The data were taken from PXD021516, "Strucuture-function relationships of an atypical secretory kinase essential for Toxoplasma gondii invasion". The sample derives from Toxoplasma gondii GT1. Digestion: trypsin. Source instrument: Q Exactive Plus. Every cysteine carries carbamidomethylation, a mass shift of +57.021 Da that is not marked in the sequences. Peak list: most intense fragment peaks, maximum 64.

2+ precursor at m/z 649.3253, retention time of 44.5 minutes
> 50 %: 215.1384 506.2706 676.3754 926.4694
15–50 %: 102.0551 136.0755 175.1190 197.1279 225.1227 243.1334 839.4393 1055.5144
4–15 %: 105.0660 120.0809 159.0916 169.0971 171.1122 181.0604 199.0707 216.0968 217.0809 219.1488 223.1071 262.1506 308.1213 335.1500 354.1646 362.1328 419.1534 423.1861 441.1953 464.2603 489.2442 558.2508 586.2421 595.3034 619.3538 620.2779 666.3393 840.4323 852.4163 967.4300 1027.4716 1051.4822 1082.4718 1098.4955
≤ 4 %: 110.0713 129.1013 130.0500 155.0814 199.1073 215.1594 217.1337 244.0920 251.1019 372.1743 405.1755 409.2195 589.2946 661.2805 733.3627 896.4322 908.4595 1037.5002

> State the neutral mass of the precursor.
Neutral mass = 2 × (m/z − 1.00728) = 1296.636 Da.

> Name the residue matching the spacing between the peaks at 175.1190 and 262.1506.
The step is 87.0316; serine (S) has residue mass 87.0320 and matches it.

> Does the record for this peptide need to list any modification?
No modifications to list.

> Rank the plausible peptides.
{"ELESYGLPFSR": 0.99}

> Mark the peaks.
102.0551 = a_1, 120.0809 = imm. F, 136.0755 = imm. Y, 171.1122 = internal-GL, 175.1190 = y_1, 199.0707 = internal-ES-18, 215.1384 = a_2, 217.0809 = internal-ES, 223.1071 = internal-SY-28, 225.1227 = b_2-18, 243.1334 = b_2, 251.1019 = internal-SY, 262.1506 = y_2, 308.1213 = internal-SYG, 354.1646 = b_3-18, 372.1743 = b_3, 409.2195 = y_3, 441.1953 = b_4-18, 489.2442 = y_4-17, 506.2706 = y_4, 619.3538 = y_5, 661.2805 = b_6-18, 676.3754 = y_6, 839.4393 = y_7, 908.4595 = y_8-18, 926.4694 = y_8, 1037.5002 = y_9-18, 1055.5144 = y_9

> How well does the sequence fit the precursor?
The calculated m/z comes out at 649.3248, for an error of +0.8 ppm.

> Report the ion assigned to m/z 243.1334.
The ion observed at m/z 243.1334 is b_2. It represents the first 2 residues (EL), charge 1+.

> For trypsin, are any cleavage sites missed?
No.